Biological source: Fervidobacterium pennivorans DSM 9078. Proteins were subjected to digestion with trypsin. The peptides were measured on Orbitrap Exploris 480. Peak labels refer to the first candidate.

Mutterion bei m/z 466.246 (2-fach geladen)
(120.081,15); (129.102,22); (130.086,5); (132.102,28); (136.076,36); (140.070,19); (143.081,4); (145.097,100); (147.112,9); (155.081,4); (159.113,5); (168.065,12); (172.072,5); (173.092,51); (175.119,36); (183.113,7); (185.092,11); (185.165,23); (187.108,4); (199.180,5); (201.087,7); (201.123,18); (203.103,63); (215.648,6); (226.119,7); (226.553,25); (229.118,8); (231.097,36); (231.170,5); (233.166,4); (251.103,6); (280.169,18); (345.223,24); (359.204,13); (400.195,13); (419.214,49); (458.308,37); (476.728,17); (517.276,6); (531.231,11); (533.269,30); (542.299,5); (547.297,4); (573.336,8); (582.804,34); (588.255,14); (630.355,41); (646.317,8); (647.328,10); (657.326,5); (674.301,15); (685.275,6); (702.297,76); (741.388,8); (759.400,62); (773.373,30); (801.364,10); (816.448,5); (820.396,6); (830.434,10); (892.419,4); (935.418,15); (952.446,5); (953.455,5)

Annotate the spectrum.
132.10 y1 +L; 345.22 y3 +GR; 458.31 y4 +I; 573.34 y5 +D; 630.36 y6 +G; 759.40 y7 +E; 830.43 y8 +A; 173.09 b2 +TA; 741.39 y7-H2O; 155.08 b2-H2O; 145.10 a2

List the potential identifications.
TAEGDIGRL
Match confidence: confident
Alternatives: none found

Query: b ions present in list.
b2.

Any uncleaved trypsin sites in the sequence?
Yes, 1; the enzyme did not cut after R8.

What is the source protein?
Transcriptional regulator (Ferpe_2047, H9UF01), residues 175 to 183.

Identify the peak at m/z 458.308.
It is y4 at m/z 458.308: the last 4 residues (IGRL), charge 1+.